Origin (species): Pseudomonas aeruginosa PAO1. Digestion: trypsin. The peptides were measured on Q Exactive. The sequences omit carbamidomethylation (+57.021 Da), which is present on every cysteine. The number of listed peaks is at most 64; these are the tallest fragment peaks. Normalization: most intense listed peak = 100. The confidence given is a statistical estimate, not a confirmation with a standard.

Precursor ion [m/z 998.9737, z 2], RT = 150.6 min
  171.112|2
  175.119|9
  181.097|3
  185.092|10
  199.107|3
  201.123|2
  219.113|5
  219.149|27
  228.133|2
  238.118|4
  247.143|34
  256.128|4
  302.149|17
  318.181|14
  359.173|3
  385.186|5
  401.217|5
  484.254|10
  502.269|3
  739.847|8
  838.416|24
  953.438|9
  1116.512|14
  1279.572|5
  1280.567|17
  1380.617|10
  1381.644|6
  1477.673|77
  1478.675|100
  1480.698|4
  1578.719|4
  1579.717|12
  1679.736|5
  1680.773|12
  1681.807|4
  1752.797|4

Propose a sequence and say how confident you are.
VFATTPTYYDYNWTVR
Chance of being right: 99%

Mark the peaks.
{"y11 iso1": 1478.675, "y11": 1477.673, "b2": 247.143, "a2": 219.149, "y6": 838.416, "b3": 318.181, "y8": 1116.512, "y10": 1380.617, "y1": 175.119, "y7": 953.438, "FA internal": 219.113, "b4-H2O": 401.217, "y9": 1279.572, "y12": 1578.719, "TP internal": 199.107, "b5-H2O": 502.269, "TP-H2O internal": 181.097, "TV internal": 201.123, "TP-CO internal": 171.112}

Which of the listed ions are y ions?
y1, y6, y7, y8, y9, y10, y11 and y12.

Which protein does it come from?
Solute-binding protein family 3/N-terminal domain-containing protein (PA3313, Q9HYT1), residues 261 to 276.

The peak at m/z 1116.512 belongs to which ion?
mz=1116.512; ion=y8; description=the last 8 residues (YDYNWTVR), charge 1+

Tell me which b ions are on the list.
b2 and b3.